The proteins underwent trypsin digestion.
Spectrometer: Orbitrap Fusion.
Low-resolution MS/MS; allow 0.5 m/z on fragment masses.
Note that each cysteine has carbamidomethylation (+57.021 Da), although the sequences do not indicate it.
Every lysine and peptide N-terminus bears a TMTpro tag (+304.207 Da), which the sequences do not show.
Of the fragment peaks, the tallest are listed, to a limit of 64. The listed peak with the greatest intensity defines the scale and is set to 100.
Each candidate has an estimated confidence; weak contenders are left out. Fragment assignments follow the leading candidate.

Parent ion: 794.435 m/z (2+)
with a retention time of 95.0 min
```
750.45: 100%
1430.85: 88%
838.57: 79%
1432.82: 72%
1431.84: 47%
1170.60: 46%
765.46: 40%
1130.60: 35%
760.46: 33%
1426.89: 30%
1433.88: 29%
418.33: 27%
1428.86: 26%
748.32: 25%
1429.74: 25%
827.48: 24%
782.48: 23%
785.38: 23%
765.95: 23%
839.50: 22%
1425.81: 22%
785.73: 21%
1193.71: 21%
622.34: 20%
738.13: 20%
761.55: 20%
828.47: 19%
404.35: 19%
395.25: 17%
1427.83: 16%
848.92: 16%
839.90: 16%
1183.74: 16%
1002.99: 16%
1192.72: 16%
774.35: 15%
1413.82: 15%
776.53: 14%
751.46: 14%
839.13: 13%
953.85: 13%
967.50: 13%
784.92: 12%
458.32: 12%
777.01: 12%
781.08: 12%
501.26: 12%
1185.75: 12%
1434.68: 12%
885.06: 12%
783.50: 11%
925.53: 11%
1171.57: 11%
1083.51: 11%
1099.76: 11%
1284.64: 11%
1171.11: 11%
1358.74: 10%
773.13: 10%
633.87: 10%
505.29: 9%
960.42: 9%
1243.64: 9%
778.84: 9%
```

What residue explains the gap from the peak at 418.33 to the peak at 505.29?
Delta = 86.96; match: serine (S) (residue mass 87.03).

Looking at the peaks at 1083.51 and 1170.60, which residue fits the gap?
The residue matching the gap of 87.09 is serine (S), residue mass 87.03.

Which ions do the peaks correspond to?
458.32 y(4)+
750.45 y(6)+
1083.51 y(9)+
1170.60 y(10)+
418.33 b(1)+
505.29 b(2)+
838.57 b(5)+
1130.60 b(7)+
1243.64 b(8)+
1413.82 b(10)+
785.38 p-H2O++
751.46 y(6)+ iso1

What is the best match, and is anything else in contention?
LSFADYELAVR
Estimated confidence: secure, 99%

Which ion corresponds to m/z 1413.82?
Ion b(10)+ is the peak at m/z 1413.82: the first 10 residues (LSFADYELAV), charge 1+.

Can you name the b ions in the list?
b1, b2, b5, b7, b8 and b10.